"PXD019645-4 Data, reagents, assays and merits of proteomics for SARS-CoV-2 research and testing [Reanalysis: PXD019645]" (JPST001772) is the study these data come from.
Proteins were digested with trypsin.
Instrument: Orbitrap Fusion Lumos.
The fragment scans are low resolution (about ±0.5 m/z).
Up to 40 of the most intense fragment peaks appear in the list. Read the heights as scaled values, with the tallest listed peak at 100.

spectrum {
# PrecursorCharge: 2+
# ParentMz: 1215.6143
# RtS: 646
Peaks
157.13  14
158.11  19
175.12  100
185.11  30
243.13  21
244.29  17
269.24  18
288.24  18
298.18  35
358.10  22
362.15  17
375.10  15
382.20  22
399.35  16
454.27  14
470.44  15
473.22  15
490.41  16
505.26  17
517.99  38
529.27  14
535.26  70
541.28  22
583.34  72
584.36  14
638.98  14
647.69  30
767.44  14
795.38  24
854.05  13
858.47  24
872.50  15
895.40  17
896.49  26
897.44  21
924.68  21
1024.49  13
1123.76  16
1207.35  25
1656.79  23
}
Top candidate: ALIERPSQNNIGIQTMEC[+57.0215]SLR
Estimated probability: 99%
Share of listed intensity explained: 55% | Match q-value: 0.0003
Ions assigned: {"175.12": "y1", "583.34": "b5", "535.26": "y4", "298.18": "b3", "185.11": "b2", "896.49": "y7", "795.38": "y6", "924.68": "y16(2+)", "158.11": "y1-NH3", "288.24": "y2", "895.40": "b8", "1123.76": "y19(2+) or b10", "399.35": "a4", "375.10": "y3", "157.13": "a2 or y1-H2O", "767.44": "b7", "584.36": "b5 13C", "1024.49": "y8"}